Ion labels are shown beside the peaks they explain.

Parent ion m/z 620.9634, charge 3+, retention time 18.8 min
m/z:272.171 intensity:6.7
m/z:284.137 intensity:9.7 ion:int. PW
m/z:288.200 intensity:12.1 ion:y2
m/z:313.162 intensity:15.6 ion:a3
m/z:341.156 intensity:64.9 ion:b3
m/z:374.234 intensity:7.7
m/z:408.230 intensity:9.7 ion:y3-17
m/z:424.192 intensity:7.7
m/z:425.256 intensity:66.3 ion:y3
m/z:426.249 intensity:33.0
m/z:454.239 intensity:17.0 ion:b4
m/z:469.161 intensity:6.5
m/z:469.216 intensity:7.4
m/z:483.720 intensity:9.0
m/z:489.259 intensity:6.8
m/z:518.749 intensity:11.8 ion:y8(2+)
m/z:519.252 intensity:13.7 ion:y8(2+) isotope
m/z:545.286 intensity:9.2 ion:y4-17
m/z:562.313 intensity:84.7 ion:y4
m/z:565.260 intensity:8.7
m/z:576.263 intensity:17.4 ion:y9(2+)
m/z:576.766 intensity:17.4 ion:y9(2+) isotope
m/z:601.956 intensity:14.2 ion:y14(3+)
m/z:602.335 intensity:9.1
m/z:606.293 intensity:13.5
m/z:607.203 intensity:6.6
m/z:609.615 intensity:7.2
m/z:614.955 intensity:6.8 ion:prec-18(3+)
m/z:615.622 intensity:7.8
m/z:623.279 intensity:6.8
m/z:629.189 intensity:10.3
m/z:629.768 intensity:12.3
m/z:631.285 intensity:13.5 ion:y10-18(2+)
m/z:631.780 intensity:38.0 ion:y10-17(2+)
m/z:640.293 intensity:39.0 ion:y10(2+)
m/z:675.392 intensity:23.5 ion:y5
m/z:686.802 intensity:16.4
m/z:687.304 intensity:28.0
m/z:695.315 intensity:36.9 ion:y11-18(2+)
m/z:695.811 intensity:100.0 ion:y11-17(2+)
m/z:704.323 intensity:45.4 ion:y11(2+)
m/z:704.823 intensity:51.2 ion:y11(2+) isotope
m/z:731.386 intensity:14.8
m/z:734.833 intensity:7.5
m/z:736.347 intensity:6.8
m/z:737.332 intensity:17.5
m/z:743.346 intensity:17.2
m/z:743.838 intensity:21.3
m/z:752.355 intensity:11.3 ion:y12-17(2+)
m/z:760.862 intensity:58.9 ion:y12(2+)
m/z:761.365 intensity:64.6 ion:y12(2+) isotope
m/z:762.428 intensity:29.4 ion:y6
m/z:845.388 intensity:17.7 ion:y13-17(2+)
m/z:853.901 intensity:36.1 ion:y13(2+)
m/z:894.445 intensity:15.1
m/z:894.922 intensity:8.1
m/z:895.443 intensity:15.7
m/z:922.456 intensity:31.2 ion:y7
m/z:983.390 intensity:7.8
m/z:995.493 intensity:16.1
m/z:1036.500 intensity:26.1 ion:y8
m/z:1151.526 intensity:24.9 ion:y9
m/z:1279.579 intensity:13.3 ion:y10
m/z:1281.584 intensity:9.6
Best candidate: GPWLQQDNC(+57.02)SLHHLR (prob. 0.99)
PTMs: carbamidomethylation on C9; Intensity explained: 74%; Bonds covered: 13 of 14; Observed mass: 1859.868 Da; Residues the ladder does not order: L14-R15
Apparently also in the isolation window: AGDKPHMQTYEIDLNK (3+), giving y3 at 374.234 | y4 at 489.259 | b6 at 606.293 | y6 at 731.386 | b7 at 737.332 | y7 at 894.445 | y8 at 995.493

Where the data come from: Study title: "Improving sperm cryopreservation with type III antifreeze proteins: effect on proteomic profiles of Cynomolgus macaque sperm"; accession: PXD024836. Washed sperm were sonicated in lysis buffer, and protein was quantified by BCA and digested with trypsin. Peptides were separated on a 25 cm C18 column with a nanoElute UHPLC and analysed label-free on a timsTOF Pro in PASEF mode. Sample conditions: organism: Macaca fascicularis; material: sperm. For digestion, trypsin was used. Instrument = timsTOF Pro.